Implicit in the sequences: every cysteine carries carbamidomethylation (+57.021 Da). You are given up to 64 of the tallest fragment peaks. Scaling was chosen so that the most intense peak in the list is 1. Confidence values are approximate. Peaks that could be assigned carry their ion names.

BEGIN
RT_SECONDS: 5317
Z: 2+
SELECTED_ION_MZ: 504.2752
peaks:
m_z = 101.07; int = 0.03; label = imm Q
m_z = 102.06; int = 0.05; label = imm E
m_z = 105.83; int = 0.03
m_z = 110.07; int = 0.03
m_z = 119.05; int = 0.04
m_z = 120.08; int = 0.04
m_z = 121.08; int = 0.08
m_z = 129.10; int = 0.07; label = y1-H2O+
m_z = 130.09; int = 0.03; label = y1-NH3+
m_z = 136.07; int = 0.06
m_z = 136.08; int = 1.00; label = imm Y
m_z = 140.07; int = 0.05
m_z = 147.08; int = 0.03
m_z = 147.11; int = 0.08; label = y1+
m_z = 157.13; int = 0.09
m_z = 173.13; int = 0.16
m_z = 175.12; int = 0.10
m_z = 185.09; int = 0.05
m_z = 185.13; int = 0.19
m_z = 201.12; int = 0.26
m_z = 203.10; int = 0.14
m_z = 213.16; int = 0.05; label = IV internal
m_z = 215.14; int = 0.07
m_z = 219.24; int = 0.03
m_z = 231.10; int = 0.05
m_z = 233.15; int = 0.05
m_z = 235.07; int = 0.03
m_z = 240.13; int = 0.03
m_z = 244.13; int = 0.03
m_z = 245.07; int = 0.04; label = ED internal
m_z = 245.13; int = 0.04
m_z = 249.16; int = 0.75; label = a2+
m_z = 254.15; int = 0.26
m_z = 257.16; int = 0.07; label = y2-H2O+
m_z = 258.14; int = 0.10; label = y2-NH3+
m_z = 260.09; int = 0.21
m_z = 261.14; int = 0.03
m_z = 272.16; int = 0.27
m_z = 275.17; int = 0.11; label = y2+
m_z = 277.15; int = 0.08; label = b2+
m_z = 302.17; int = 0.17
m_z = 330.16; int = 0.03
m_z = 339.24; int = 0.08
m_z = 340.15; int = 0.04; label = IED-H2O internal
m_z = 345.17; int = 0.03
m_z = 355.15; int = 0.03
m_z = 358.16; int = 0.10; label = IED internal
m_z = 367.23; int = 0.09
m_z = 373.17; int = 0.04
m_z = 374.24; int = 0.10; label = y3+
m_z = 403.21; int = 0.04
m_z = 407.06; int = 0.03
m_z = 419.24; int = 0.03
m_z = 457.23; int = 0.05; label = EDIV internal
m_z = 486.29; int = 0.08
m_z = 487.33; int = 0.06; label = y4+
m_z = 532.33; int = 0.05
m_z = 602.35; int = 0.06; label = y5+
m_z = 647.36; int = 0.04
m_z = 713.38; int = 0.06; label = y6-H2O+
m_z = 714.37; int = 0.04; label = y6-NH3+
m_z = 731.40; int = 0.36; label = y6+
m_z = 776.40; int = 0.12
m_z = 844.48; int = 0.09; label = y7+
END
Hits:
#1 YIEDIVQK [near certain, 99%]
Mods: none
Molecular formula: C46H74N10O15
Calculated mass: 1006.5335 Da
Share of listed intensity explained: 51%
Bond coverage: 7 of 7
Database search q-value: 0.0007
Neutral mass: 1006.536 Da
Stretches of unproven order: none

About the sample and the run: The biological material was derived from Physcomitrium patens. The sample: material: protonema; treatment: high light; time: 1 h; mixed genotypes: wild type background (plastid roGFP2 sensor line) and gr1 knockout. Protease used: trypsin. For these measurements the instrument was Q Exactive and fragmentation was done by HCD.